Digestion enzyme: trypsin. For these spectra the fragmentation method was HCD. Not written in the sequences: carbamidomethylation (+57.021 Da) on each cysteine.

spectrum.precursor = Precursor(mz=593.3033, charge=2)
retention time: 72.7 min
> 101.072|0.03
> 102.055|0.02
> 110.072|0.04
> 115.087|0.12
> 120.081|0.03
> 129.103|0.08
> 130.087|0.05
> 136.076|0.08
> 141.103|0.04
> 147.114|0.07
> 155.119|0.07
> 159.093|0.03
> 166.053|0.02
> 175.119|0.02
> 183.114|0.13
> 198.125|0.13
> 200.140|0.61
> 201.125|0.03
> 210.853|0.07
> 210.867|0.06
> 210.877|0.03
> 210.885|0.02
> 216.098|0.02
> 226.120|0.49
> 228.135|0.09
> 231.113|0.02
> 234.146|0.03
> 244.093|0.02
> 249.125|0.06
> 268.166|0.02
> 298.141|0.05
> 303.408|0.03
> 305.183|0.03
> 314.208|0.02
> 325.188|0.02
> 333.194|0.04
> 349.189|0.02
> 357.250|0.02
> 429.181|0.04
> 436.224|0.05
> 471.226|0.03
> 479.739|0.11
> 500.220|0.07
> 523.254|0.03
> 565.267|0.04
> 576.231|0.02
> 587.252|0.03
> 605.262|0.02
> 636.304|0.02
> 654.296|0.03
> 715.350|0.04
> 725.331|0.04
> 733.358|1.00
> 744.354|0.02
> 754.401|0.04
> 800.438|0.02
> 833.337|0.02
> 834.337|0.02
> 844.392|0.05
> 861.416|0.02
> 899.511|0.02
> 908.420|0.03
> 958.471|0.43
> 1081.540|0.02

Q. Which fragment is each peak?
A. y1 +K (147.114), y2 +S (234.146), y3 +A (305.183), y4 +M (436.224), y5 +E (565.267), y6 +A (636.304), y7 +P (733.358), y8 +Q (861.416), y9 +P (958.471), y9^2 (479.739), b2 +NL (228.135), b3 +P (325.188), y1-18 (129.103), y1-17 (130.087), y7-18 (715.350), y8-17 (844.392), y9-17^2 (471.226), a2 (200.140), int(PQ-28) (198.125), int(PQ) (226.120), int(PAE) (298.141), int(PAEM) (429.181), int(PAEMA) (500.220), int(PQPAE) (523.254), int(PAEMAS) (587.252), int(PQPAEM) (654.296), imm Q (101.072), imm E (102.055)

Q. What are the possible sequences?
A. NLPQPAEMASK (very high, 99%)